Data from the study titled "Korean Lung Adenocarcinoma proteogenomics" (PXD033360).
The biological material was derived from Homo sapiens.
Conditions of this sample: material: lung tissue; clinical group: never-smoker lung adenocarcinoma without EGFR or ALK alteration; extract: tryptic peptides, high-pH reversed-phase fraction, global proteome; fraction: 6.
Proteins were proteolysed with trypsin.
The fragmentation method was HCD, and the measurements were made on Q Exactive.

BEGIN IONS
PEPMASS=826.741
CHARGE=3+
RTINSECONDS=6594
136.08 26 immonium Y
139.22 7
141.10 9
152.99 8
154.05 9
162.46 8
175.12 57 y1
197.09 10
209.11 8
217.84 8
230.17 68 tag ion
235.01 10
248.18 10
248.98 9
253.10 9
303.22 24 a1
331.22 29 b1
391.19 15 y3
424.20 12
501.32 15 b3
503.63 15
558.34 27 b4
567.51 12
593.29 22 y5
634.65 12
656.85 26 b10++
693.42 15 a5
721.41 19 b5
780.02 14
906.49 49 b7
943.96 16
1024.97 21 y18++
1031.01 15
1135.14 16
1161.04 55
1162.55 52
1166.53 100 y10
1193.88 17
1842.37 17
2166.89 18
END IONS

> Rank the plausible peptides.
[TMT6plex]-TVAGYGQYSRPAEFETTSER
How sure: secure

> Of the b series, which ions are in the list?
b1, b3, b4, b5, b7 and b10.

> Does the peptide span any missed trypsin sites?
No missed sites.